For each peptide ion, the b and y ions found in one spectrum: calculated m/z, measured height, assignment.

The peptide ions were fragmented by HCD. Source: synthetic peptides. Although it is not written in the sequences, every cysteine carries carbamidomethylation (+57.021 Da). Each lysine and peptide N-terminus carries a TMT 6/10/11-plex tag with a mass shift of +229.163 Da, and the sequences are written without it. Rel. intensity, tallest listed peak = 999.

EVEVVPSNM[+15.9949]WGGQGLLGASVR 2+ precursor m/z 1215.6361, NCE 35
```
* 175.119 | 83 <y1>
* 274.187 | 31 <y2>
* 359.213 | 333 <b1>
* 361.219 | 31 <y3>
* 432.257 | 10 <y4>
* 458.281 | 219 <b2>
* 489.278 | 73 <y5>
* 587.324 | 864 <b3>
* 602.362 | 42 <y6>
* 686.392 | 999 <b4>
* 715.446 | 21 <y7>
* 772.468 | 52 <y8>
* 785.461 | 916 <b5>
* 823.409 | 21 <y16^2>
* 882.513 | 21 <b6>
* 900.526 | 31 <y9>
* 957.548 | 52 <y10>
* 969.545 | 21 <b7>
* 1014.569 | 114 <y11>
* 1083.588 | 42 <b8>
* 1200.648 | 104 <y12>
* 1230.624 | 10 <b9>
* 1347.684 | 10 <y13>
* 1548.759 | 10 <y15>
* 1645.812 | 219 <y16>
* 1744.880 | 42 <y17>
* 1843.948 | 10 <y18>
* 1972.991 | 21 <y19>
```

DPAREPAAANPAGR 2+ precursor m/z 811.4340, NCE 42
```
* 175.119 | 160 <y1>
* 232.140 | 30 <y2>
* 303.178 | 10 <y3>
* 345.197 | 260 <b1>
* 400.230 | 120 <y4>
* 442.250 | 10 <b2>
* 483.764 | 10 <b7^2>
* 513.287 | 20 <b3>
* 514.273 | 30 <y5>
* 519.282 | 30 <b8^2>
* 554.801 | 30 <b9^2>
* 555.294 | 40 <y11^2>
* 585.310 | 30 <y6>
* 590.813 | 20 <y12^2>
* 611.823 | 100 <b10^2>
* 639.339 | 999 <y13^2>
* 656.347 | 30 <y7>
* 660.349 | 30 <b11^2>
* 669.388 | 20 <b4>
* 695.867 | 20 <b12^2>
* 727.385 | 30 <y8>
* 798.431 | 10 <b5>
* 824.437 | 320 <y9>
* 953.480 | 80 <y10>
* 1222.638 | 20 <b10>
```

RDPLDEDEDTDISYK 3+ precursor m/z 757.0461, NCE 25
```
* 251.153 | 60 <b2^2>
* 356.221 | 20 <b4^2>
* 376.276 | 150 <y1>
* 386.271 | 10 <b1>
* 413.735 | 500 <b5^2>
* 478.256 | 60 <b6^2>
* 501.298 | 200 <b2>
* 535.769 | 390 <b7^2>
* 539.339 | 210 <y2>
* 600.291 | 110 <b8^2>
* 626.371 | 599 <y3>
* 657.804 | 549 <b9^2>
* 708.328 | 120 <b10^2>
* 739.455 | 300 <y4>
* 765.841 | 999 <b11^2>
* 822.384 | 350 <b12^2>
* 826.462 | 40 <b5>
* 854.482 | 120 <y5>
* 865.900 | 170 <b13^2>
* 884.920 | 170 <y13^2>
* 947.431 | 40 <b14^2>
* 955.530 | 210 <y6>
* 1070.557 | 70 <y7>
* 1199.574 | 100 <b8>
* 1314.601 | 50 <b9>
* 1443.669 | 90 <y10>
* 1530.676 | 30 <b11>
```

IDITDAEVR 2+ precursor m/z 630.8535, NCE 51
```
* 175.119 | 889 <y1>
* 274.187 | 719 <y2>
* 343.254 | 210 <b1>
* 403.230 | 20 <y3>
* 458.281 | 999 <b2>
* 474.267 | 310 <y4>
* 571.365 | 150 <b3>
* 589.294 | 30 <y5>
* 672.413 | 70 <b4>
* 690.342 | 10 <y6>
* 787.440 | 430 <b5>
* 803.426 | 50 <y7>
* 858.477 | 30 <b6>
* 918.453 | 10 <y8>
```